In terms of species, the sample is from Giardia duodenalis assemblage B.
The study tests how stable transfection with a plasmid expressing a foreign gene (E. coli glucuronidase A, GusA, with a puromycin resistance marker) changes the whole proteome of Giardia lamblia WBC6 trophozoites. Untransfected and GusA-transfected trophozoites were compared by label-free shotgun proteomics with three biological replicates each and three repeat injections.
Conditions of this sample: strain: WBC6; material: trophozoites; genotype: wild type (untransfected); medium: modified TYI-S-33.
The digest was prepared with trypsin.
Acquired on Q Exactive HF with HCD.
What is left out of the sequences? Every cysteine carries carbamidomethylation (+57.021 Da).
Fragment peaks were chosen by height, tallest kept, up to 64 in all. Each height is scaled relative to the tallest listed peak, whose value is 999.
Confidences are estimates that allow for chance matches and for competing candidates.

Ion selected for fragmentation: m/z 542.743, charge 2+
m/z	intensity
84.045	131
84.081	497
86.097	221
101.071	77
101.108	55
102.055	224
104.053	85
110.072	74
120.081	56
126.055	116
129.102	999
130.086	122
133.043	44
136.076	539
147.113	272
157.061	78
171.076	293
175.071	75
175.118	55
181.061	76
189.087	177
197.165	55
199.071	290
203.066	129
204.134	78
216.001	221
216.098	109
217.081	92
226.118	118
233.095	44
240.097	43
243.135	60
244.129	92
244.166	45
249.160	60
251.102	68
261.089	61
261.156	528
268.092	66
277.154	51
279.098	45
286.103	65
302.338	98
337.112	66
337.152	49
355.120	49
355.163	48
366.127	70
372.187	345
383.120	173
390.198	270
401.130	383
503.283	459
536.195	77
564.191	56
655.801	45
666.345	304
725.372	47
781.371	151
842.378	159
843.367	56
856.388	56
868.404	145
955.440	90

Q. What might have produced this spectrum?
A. ESSDYLENK [0.99]

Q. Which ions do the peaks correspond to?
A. 84.045 [imm. E-H2O], 84.081 [imm. K-NH3], 86.097 [imm. L/I], 101.108 [imm. K], 102.055 [a1], 129.102 [y1-H2O], 130.086 [y1-NH3], 136.076 [imm. Y], 147.113 [y1], 157.061 [int. SS-H2O], 175.071 [int. SS], 189.087 [a2], 199.071 [b2-H2O], 203.066 [int. SD], 217.081 [b2], 243.135 [int. LE], 244.129 [y2-NH3], 249.160 [int. YL-CO], 251.102 [int. DY-CO], 261.156 [y2], 277.154 [int. YL], 279.098 [int. DY], 286.103 [b3-H2O], 366.127 [int. SDY], 372.187 [y3-H2O], 390.198 [y3], 401.130 [b4-H2O], 503.283 [y4], 564.191 [b5-H2O], 666.345 [y5], 781.371 [y6], 868.404 [y7], 955.440 [y8]